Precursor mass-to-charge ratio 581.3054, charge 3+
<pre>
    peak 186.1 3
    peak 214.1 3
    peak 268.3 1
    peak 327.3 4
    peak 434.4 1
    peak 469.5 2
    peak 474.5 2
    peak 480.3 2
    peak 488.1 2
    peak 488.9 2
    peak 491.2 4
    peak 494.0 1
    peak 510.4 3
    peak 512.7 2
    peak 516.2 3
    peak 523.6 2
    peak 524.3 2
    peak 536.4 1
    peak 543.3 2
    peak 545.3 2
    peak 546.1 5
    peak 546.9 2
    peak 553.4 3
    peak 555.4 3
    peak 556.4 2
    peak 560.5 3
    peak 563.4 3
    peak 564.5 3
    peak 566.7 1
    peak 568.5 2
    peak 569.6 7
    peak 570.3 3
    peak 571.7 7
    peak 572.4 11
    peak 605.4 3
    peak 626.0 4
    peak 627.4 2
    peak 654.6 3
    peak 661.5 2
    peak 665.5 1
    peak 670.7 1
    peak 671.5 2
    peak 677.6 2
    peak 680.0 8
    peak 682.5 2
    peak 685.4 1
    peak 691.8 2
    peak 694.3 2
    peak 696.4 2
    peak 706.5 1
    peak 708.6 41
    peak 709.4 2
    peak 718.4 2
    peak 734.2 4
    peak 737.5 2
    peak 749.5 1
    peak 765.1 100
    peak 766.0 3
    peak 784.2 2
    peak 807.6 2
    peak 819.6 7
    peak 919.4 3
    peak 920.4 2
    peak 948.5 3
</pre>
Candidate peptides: {"NVLGWGEGDRGLVANGK": "99%"}
Modifications: none; Formula: C75H120N24O24; Monoisotopic mass: 1740.8907 Da; Share of listed intensity explained: 52%; Neutral mass: 1740.894 Da
Assignments: 680.0 y13++; 708.6 y14++; 765.1 y15++; 214.1 b2+; 327.3 b3+; 627.4 b6+; 553.4 b5-NH3+

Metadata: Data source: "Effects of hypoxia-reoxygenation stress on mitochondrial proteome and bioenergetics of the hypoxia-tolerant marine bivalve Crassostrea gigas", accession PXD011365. Organism of origin: Magallana gigas. Experimental condition: material: gill mitochondria; extract: phosphoprotein-enriched mitochondrial proteins. The digestion used trypsin. MS2 resolution: low (0.5 m/z tolerance).